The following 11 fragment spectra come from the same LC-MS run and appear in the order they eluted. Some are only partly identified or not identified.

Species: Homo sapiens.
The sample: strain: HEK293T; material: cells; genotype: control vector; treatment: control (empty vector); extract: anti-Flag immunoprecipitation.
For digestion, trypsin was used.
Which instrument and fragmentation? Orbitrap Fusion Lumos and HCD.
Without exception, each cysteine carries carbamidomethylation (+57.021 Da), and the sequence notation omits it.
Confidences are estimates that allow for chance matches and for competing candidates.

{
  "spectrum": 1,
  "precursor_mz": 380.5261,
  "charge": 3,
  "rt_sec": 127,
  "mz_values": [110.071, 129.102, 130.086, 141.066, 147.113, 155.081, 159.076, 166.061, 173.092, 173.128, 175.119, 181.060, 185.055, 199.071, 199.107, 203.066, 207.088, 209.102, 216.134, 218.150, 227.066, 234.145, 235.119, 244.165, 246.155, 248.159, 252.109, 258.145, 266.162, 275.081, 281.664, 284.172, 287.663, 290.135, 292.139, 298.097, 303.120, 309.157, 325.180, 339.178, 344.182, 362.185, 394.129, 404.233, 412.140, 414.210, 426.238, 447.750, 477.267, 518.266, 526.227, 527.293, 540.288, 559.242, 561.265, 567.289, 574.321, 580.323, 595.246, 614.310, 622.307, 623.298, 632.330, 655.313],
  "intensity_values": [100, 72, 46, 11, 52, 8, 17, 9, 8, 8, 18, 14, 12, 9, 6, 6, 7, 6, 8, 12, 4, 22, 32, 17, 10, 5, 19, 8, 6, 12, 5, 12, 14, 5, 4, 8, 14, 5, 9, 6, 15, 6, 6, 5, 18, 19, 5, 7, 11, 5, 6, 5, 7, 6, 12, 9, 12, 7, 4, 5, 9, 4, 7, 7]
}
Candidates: no reliable match

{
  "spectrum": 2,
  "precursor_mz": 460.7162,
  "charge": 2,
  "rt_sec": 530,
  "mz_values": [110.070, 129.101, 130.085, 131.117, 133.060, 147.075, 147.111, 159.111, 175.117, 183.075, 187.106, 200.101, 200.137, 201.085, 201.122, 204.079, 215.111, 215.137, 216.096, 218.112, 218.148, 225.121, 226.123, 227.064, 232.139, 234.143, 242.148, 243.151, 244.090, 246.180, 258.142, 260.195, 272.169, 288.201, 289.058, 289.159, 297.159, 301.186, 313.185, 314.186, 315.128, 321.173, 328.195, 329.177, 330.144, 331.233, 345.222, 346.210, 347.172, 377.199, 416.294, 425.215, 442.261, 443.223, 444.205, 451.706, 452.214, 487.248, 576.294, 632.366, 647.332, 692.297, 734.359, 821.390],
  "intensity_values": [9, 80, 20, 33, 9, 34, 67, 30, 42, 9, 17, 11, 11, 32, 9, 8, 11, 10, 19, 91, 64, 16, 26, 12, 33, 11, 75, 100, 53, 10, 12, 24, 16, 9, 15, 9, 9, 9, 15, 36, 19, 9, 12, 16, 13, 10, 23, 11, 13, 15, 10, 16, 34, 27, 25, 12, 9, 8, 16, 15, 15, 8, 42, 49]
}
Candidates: unidentified

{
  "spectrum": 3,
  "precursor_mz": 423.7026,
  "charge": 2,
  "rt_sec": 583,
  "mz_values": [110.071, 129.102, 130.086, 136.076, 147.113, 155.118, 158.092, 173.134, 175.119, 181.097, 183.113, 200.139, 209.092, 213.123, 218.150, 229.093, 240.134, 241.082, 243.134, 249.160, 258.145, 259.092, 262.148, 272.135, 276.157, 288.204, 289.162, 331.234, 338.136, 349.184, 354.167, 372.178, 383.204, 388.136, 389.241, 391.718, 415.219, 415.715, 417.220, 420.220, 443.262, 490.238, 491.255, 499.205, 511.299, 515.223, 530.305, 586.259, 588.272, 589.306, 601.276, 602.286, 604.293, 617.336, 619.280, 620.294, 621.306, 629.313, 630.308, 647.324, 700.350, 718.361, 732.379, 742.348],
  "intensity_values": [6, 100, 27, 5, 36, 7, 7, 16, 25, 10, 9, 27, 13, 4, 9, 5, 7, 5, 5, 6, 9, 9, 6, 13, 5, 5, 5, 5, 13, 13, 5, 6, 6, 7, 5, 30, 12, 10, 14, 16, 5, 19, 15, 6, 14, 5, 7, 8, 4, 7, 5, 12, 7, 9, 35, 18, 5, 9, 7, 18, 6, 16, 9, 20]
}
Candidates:
* EPEAASSR [0.98]
Elemental formula: C33H55N11O15 | Share of listed intensity explained: 18% | Backbone bonds with an ion: 6 of 7 | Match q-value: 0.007
Marked peaks: 158.092 [y1-NH3] | 175.119 [y1] | 209.092 [b2-H2O] | 262.148 [y2] | 338.136 [b3-H2O] | 349.184 [y3] | 420.220 [y4] | 491.255 [y5] | 602.286 [y6-H2O] | 620.294 [y6]

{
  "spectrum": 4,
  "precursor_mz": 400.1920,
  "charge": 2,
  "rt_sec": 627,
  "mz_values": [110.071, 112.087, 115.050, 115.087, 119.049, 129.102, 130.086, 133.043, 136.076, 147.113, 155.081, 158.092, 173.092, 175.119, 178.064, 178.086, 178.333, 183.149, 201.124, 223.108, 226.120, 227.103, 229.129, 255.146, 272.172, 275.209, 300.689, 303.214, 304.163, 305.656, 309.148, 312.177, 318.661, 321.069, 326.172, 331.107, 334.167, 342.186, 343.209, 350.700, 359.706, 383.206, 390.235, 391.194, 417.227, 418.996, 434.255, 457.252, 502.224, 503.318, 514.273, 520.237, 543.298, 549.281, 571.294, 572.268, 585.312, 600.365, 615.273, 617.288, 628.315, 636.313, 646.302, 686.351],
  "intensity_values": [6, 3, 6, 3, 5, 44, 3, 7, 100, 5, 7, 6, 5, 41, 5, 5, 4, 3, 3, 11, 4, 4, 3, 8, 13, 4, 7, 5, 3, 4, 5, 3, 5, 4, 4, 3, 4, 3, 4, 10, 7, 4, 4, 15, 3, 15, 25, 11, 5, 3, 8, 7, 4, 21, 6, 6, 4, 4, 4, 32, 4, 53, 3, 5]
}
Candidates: no reliable match

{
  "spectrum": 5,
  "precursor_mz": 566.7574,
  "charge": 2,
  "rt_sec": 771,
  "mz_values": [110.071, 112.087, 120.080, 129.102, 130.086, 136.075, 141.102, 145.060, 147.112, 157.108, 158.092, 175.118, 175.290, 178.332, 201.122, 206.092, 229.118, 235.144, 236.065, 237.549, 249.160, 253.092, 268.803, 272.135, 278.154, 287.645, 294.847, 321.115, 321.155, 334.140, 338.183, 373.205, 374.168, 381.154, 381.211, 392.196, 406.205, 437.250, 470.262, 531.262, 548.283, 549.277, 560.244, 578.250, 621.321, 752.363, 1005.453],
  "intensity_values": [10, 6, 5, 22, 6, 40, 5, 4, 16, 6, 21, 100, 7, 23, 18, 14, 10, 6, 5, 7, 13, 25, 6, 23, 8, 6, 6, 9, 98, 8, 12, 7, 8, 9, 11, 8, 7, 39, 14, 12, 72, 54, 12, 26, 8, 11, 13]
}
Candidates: no peptide assigned

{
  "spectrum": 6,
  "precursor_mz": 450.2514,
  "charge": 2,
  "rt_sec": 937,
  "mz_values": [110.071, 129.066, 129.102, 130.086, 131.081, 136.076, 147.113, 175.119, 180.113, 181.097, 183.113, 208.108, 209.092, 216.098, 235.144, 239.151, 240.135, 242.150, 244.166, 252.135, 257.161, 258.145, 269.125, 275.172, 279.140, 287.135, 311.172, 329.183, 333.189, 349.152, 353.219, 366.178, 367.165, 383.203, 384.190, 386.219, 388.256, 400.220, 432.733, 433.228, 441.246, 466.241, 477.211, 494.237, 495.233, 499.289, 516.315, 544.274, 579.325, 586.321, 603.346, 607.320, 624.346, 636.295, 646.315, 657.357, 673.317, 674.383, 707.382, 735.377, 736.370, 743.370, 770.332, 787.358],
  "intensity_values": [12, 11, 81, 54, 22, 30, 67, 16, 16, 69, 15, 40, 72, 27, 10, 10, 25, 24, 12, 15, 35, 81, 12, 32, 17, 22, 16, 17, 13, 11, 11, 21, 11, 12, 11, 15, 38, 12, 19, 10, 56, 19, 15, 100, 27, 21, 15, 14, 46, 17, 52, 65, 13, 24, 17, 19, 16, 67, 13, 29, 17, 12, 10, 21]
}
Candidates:
* QPASQLQK [0.99]
Elemental formula: C38H66N12O13 | Share of listed intensity explained: 65% | Backbone bonds with an ion: 7 of 7 | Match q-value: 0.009
Marked peaks: 129.102 [y1-H2O] | 130.086 [y1-NH3] | 147.113 [y1] | 208.108 [b2-H2O] | 209.092 [b2-NH3] | 216.098 [internal-SQ] | 242.150 [internal-QL] | 257.161 [y2-H2O] | 258.145 [y2-NH3] | 269.125 [internal-ASQ-H2O] | 275.172 [y2] | 287.135 [internal-ASQ] | 329.183 [y6-NH3++] | 366.178 [b4-H2O] | 367.165 [b4-NH3] | 384.190 [b4] | 386.219 [y7++] | 388.256 [y3] | 400.220 [internal-ASQL] | 441.246 [precursor-H2O++] | 494.237 [b5-H2O] | 499.289 [y4-NH3] | 516.315 [y4] | 586.321 [y5-NH3] | 603.346 [y5] | 607.320 [b6-H2O] | 657.357 [y6-NH3] | 674.383 [y6] | 735.377 [b7-H2O] | 736.370 [b7-NH3]

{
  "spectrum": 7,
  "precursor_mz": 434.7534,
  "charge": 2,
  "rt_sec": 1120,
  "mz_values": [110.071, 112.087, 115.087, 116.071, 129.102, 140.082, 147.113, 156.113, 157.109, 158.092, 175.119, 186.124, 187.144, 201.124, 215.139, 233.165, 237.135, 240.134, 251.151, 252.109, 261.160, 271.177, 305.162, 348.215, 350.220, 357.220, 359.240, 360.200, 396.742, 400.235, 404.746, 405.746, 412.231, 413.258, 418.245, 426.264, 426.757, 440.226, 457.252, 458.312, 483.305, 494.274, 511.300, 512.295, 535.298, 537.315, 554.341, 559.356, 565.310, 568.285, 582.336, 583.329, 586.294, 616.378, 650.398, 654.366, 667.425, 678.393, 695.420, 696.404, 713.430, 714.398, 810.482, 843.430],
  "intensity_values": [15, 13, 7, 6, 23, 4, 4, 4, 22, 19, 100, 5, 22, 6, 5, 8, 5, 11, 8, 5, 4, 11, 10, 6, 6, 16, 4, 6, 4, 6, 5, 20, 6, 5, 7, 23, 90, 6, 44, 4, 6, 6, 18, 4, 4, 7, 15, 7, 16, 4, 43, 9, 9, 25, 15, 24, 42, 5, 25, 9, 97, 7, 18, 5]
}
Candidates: no peptide assigned
Part of the spectrum fits: VLHNAQEVEKEPGQR [z=4] - 175.119 [y1] | 350.220 [b3] | 360.200 [y3] | 457.252 [y4] | 535.298 [b5] | 586.294 [y5] | 843.430 [y7]

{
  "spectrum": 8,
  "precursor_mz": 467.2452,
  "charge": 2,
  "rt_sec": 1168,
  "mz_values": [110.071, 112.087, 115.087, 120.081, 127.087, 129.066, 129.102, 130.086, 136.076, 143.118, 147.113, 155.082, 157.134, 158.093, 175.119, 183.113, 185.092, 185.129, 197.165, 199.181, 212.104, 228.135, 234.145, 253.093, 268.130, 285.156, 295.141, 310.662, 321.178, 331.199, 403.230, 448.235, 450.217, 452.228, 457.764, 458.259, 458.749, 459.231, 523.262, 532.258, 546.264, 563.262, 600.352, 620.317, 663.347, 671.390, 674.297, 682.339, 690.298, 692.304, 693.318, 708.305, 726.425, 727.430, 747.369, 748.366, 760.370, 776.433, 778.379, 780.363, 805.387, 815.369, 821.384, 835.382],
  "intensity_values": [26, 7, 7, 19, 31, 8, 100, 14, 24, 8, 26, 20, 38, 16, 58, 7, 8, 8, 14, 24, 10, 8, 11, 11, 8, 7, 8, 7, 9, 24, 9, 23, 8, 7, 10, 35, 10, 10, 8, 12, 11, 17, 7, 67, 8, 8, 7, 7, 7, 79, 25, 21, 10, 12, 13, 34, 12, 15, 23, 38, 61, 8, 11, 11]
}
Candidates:
* KIEDCIR [0.90]
Elemental formula: C38H68N12O13S | Share of listed intensity explained: 22% | Backbone bonds with an ion: 5 of 6 | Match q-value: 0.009
Marked peaks: 112.087 [Imm-R-NH3] | 158.093 [y1-NH3] | 175.119 [y1] | 448.235 [y3] | 563.262 [y4] | 674.297 [y5-H2O] | 692.304 [y5] | 805.387 [y6]

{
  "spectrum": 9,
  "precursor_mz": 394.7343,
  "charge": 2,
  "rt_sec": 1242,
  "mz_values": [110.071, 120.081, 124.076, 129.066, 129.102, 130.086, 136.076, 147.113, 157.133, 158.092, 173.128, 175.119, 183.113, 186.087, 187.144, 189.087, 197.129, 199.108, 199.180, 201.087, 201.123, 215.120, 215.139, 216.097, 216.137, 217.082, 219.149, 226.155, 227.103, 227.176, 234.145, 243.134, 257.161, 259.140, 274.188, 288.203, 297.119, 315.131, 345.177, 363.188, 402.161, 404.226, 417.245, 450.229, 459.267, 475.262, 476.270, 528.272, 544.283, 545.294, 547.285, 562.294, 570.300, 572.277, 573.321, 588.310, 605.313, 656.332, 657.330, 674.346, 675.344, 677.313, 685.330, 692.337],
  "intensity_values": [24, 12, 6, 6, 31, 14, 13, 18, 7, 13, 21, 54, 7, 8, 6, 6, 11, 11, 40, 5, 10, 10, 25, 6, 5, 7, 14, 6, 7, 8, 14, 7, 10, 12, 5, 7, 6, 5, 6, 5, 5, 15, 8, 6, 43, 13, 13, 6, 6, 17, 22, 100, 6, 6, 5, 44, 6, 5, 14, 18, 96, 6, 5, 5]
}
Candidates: unidentified

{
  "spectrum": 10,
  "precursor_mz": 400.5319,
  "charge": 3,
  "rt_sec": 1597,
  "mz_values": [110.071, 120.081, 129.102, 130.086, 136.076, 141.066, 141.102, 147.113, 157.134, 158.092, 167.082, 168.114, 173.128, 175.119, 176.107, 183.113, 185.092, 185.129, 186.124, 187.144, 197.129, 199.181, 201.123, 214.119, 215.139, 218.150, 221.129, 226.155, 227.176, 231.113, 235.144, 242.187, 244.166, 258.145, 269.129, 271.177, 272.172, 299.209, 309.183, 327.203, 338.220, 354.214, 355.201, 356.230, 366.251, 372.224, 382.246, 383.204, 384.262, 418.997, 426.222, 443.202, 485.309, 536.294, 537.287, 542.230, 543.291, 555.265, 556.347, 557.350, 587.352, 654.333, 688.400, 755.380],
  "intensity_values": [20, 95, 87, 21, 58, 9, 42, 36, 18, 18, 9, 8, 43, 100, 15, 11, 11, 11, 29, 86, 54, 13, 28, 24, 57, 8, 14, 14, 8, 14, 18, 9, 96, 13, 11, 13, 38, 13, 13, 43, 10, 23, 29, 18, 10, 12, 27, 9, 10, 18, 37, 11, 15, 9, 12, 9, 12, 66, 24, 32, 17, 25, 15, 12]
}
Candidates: no peptide assigned

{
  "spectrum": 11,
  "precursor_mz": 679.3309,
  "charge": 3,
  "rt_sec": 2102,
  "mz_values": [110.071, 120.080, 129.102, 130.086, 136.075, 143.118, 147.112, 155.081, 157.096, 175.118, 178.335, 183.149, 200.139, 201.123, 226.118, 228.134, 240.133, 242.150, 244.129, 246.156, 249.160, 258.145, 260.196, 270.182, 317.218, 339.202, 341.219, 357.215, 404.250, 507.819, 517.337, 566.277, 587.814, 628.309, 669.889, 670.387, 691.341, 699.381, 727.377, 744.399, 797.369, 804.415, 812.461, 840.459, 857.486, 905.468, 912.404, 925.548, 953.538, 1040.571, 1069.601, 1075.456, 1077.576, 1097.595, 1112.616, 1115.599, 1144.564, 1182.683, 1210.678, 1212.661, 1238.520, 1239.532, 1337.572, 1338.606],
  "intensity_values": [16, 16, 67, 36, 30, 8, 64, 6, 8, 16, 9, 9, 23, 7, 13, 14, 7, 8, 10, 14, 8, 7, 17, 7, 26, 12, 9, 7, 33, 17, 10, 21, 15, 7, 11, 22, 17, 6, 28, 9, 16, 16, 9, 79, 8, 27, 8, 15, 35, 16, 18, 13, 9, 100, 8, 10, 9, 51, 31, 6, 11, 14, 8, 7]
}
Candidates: not identified